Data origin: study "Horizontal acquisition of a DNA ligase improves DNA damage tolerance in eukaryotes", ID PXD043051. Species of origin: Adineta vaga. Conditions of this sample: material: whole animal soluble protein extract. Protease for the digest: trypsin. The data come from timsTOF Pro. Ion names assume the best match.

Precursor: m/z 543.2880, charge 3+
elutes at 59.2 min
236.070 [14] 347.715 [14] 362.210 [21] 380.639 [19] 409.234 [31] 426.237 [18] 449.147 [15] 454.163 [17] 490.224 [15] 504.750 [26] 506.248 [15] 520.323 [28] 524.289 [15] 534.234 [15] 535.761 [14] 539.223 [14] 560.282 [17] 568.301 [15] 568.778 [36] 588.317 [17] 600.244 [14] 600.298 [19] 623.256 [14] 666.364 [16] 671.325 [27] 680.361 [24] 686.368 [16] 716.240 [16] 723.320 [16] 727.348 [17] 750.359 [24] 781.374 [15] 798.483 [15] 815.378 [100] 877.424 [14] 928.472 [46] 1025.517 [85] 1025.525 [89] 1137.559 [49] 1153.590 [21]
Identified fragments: 362.210 b(3)+ | 409.234 y(3)+ | 504.750 y(9)-NH3++ | 506.248 y(4)-H2O+ | 568.301 y(10)-H2O++ | 568.778 y(10)-NH3++ | 671.325 y(5)+ | 815.378 y(7)+ | 928.472 y(8)+ | 1025.517 y(9)+ | 1153.590 y(10)+
Match: TIFIQPIGSFDHPR
Confidence in the match: probable, 90%
Runners-up: -
Monoisotopic mass: 1626.8518 Da
Measured neutral mass: 1626.842 Da